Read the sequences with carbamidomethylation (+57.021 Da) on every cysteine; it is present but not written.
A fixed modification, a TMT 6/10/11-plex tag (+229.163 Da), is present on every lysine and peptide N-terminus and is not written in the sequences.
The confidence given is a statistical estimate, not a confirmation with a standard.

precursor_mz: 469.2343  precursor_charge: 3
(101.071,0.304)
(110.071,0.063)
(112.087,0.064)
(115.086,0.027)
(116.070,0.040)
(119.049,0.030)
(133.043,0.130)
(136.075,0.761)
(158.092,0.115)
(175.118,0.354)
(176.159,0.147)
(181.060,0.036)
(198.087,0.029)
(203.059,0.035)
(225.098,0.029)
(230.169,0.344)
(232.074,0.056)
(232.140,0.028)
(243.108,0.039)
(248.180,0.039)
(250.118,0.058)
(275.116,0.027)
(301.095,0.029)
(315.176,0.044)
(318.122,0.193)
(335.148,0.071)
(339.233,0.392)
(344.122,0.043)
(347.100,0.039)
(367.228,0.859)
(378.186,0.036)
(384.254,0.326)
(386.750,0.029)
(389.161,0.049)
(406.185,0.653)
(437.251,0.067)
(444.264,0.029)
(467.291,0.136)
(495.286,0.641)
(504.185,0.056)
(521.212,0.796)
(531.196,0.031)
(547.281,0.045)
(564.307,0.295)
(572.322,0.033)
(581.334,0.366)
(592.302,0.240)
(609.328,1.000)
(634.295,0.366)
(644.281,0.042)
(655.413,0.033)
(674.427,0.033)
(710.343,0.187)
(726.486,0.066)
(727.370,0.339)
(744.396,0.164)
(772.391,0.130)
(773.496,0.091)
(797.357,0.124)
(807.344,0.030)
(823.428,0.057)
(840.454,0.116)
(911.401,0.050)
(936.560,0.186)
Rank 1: HQNYIDACR
Confidence: 99%
Alternatives: nothing close
Precursor error: +2.8 ppm
Share of listed intensity explained: 76%
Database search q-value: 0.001
Protein: Uncharacterized protein (NEMVEDRAFT_v1g63023, A7RM94)
Protein's organism: Nematostella vectensis
Measured neutral mass: 1404.681 Da
Assigned peaks:
101.071: imm. Q
110.071: imm. H
112.087: imm. R-NH3
133.043: imm. C(cam)
136.075: imm. Y
158.092: y1-NH3
175.118: y1
230.169: whole tag
232.074: int AC
243.108: int QN
318.122: y2-NH3
335.148: y2
339.233: a1
347.100: int DAC
367.228: b1
378.186: b4-NH3^2+
389.161: y3-NH3
406.185: y3
467.291: a2
495.286: b2
504.185: y4-NH3
521.212: y4
581.334: a3
592.302: b3-NH3
609.328: b3
634.295: y5
744.396: a4
772.391: b4
797.357: y6
911.401: y7

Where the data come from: The sample originates from Nematostella vectensis. Cleaved with trypsin. Measurements were performed with Q Exactive as the instrument.